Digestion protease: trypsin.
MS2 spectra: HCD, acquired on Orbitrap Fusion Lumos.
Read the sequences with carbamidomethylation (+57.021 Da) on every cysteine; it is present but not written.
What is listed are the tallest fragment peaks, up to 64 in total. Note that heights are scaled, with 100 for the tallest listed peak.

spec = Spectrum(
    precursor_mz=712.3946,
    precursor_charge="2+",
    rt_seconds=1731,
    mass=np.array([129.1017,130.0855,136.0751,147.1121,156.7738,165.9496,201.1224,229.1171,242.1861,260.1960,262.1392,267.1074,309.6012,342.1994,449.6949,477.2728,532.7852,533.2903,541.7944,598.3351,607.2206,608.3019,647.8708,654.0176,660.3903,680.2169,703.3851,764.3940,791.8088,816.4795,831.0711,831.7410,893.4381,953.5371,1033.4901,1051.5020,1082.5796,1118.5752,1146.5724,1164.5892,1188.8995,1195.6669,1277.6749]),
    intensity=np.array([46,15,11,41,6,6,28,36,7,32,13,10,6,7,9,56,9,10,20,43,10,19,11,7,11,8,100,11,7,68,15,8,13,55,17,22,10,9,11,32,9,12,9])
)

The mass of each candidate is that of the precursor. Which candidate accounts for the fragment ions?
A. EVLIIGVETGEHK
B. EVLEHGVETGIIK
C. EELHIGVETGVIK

Option B: EVLEHGVETGIIK. The b and y ions that match come to 9 for A, 19 for B and 5 for C.

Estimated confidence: very high
Fragment matches:
129.1017,y(1)-H2O
130.0855,y(1)-NH3
147.1121,y(1)
201.1224,a(2)
229.1171,b(2)
242.1861,y(2)-H2O
260.1960,y(2)
267.1074,EH internal
342.1994,b(3)
477.2728,y(9)^2+
532.7852,y(10)-H2O^2+
533.2903,y(10)-H2O^2+ isotope
541.7944,y(10)^2+
598.3351,y(11)^2+
608.3019,b(5)
647.8708,y(12)^2+
660.3903,y(6)
703.3851,precursor-H2O^2+
764.3940,b(7)
816.4795,y(8)
893.4381,b(8)
953.5371,y(9)
1033.4901,b(10)-H2O
1051.5020,b(10)
1082.5796,y(10)
1146.5724,b(11)-H2O
1164.5892,b(11)
1195.6669,y(11)
1277.6749,b(12)